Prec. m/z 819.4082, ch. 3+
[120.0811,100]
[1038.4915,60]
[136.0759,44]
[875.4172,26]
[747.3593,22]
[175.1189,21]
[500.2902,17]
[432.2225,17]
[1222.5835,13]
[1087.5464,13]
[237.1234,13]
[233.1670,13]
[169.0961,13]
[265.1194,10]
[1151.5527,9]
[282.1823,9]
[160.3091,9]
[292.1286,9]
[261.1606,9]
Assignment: TYEQGAGVPALFAIYQDVTGEAR
ID confidence: strong
Runners-up: none in contention
Modifications: none; Calculated monoisotopic mass: 2455.2020 Da; Precursor mass error: +0.3 ppm; Backbone bonds with an ion: 9 of 22; Species: Bacillus subtilis; Precursor neutral mass: 2455.203 Da; Order taken from the database: T1-Y2, E3-L11, D17-T19, G20-A22
Ion assignments: [(120.08, "Imm-F"), (136.08, "Imm-Y"), (169.10, "int(PA)"), (175.12, "y1"), (233.17, "int(LF-CO)"), (237.12, "a2"), (261.16, "int(LF)"), (265.12, "b2"), (282.18, "int(PAL)"), (292.13, "int(YQ)"), (432.22, "y4"), (500.29, "int(PALFA)"), (747.36, "y7"), (875.42, "y8"), (1038.49, "y9"), (1087.55, "b11"), (1151.55, "y10"), (1222.58, "y11")]

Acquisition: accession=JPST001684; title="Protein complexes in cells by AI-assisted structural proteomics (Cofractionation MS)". In terms of species, the sample is from Bacillus subtilis subsp. subtilis str. 168. Sample details: strain: 168. Protease used: trypsin. The mass spectrometer was Q Exactive.